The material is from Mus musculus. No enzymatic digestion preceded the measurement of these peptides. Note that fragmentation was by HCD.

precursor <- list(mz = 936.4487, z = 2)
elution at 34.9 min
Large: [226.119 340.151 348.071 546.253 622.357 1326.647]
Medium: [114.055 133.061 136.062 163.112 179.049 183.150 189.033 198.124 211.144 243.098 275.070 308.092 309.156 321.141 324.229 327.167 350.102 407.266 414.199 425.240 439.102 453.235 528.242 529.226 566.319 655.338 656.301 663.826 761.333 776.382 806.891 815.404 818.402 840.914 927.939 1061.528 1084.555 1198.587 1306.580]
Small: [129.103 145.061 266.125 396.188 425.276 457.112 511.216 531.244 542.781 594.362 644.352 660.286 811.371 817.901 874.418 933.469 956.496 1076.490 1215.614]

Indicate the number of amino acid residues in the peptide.
16 amino acid residues.

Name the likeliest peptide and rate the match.
  [Acetyl]-AEPLLTEHQHQPQTSN, probability 99%

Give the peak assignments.
b1 at 114.06; y1 at 133.06; int PL-CO at 183.15; int QP-CO at 198.12; int PL at 211.14; int QP at 226.12; b2 at 243.10; int HQ at 266.13; int PQT-H2O at 309.16; y3 at 321.14; int PLL at 324.23; int PQT at 327.17; b3 at 340.15; int PQTS at 414.20; a4 at 425.24; int PLLT at 425.28; b4 at 453.24; y5-H2O at 528.24; y5-NH3 at 529.23; int HQHQ at 531.24; y5 at 546.25; b5 at 566.32; y6-H2O at 656.30; b11²⁺ at 663.83; b13²⁺ at 776.38; y14-NH3²⁺ at 806.89; y7 at 811.37; y14²⁺ at 815.40; b14-H2O²⁺ at 817.90; b14-H2O²⁺ iso1 at 818.40; prec-NH3²⁺ at 927.94; b8 at 933.47; b9 at 1061.53; y9 at 1076.49; b10 at 1198.59; y11 at 1306.58; b11 at 1326.65

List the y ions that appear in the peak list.
y1, y3, y5, y7, y9, y11 and y14.

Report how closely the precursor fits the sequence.
The theoretical value, m/z 936.4478, yields a relative error of +1.0 ppm.

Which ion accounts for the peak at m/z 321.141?
m/z 321.141 is identified as y3, representing the last 3 residues (TSN), charge 1+.